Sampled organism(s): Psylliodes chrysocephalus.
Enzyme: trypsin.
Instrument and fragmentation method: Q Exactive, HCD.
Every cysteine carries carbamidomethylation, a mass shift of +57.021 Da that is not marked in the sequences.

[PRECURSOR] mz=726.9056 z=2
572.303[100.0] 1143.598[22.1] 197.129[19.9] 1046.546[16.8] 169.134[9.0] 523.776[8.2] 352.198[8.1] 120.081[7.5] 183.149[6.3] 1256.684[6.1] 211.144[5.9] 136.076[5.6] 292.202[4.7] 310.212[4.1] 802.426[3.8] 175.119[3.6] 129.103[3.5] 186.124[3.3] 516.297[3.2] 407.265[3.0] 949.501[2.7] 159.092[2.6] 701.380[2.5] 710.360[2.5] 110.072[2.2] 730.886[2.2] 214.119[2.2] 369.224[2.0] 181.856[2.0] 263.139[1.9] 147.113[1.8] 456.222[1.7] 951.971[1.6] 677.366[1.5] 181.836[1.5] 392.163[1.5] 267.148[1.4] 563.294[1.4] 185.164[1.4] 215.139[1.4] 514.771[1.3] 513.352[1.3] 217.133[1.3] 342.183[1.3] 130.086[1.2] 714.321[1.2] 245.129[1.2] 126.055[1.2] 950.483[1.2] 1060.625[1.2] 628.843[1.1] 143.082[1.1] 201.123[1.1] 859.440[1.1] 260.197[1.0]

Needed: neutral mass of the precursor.
First m/z − 1.00728, then × 2: 1451.797 Da.

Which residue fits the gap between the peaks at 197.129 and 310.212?
A gap of 113.083 fits leucine or isoleucine (L/I), residue mass 113.084.

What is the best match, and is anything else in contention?
1) VPLPPFTGQPMLR: 99%

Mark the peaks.
imm. F = 120.081, a2 = 169.134, y1 = 175.119, int. PL-CO = 183.149, b2 = 197.129, int. PL = 211.144, int. PF-CO = 217.133, int. PF = 245.129, b3-H2O = 292.202, b3 = 310.212, int. PPF = 342.183, b4 = 407.265, y9-H2O^2 = 514.771, y4 = 516.297, y9^2 = 523.776, y10-H2O^2 = 563.294, y10^2 = 572.303, y11^2 = 628.843, y12^2 = 677.366, y6 = 701.380, y7 = 802.426, y8 = 949.501, y9 = 1046.546, y10 = 1143.598, y11 = 1256.684

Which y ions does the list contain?
y1, y4, y6, y7, y8, y9, y10, y11 and y12.

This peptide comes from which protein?
Constitutive coactivator of PPAR-gamma-like protein 1 homolog (PSYICH_LOCUS257, A0A9P0G7I8), residues 788 to 800.

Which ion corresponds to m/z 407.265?
mz=407.265; ion=b4; description=the first 4 residues (VPLP), charge 1+

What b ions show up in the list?
b2, b3 and b4.